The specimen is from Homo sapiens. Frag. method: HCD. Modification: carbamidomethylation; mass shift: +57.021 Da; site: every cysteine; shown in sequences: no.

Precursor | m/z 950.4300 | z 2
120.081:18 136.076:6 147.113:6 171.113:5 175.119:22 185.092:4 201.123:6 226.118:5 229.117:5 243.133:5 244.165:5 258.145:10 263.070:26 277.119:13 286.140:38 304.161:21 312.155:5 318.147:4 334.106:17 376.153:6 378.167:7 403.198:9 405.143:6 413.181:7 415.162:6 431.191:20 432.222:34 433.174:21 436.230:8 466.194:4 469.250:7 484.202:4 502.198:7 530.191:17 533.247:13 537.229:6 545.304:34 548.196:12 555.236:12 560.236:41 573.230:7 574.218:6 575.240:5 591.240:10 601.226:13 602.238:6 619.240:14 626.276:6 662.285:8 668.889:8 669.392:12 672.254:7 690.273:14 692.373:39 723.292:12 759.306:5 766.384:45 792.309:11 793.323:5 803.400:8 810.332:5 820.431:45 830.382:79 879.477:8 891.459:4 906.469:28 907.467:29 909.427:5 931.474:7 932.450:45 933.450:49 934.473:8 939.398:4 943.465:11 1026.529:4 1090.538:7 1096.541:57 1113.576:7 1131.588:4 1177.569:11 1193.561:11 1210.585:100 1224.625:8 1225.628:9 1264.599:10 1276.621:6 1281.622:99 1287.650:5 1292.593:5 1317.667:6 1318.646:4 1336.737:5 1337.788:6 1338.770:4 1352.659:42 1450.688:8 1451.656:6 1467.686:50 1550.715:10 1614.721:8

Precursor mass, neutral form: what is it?
The neutral mass is 1898.845 Da, from (m/z − 1.00728) × 2.

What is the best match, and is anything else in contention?
1) DGIM[+15.9949]DAANFEQFLQER [very high, 99%]

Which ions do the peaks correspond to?
m/z 120.081: imm F
m/z 171.113: GI internal
m/z 175.119: y1
m/z 258.145: a3
m/z 263.070: M[+15.9949]D internal
m/z 277.119: FE internal
m/z 286.140: b3
m/z 304.161: y2
m/z 318.147: GIM[+15.9949] internal
m/z 334.106: M[+15.9949]DA internal
m/z 376.153: IM[+15.9949]D internal
m/z 405.143: M[+15.9949]DAA internal
m/z 415.162: b4-H2O
m/z 432.222: y3
m/z 433.174: b4
m/z 484.202: b5-CH4SO
m/z 530.191: b5-H2O
m/z 545.304: y4
m/z 548.196: b5
m/z 591.240: a6
m/z 601.226: b6-H2O
m/z 619.240: b6
m/z 626.276: b7-CH4SO
m/z 662.285: a7
m/z 690.273: b7
m/z 692.373: y5
m/z 803.400: y6-NH3
m/z 820.431: y6
m/z 932.450: y7-NH3
m/z 933.450: y7-NH3 isotope
m/z 1096.541: y8
m/z 1193.561: y9-NH3
m/z 1210.585: y9
m/z 1264.599: y10-NH3
m/z 1281.622: y10
m/z 1352.659: y11
m/z 1467.686: y12
m/z 1550.715: y13-CH4SO
m/z 1614.721: y13

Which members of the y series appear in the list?
y1, y2, y3, y4, y5, y6, y8, y9, y10, y11, y12 and y13.

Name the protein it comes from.
Large ribosomal subunit protein eL22 (RPL22, P35268), residues 31 to 46.

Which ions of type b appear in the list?
b3, b4, b5, b6 and b7.

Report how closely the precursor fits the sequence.
Against the calculated m/z of 950.4307, the error is -0.8 ppm.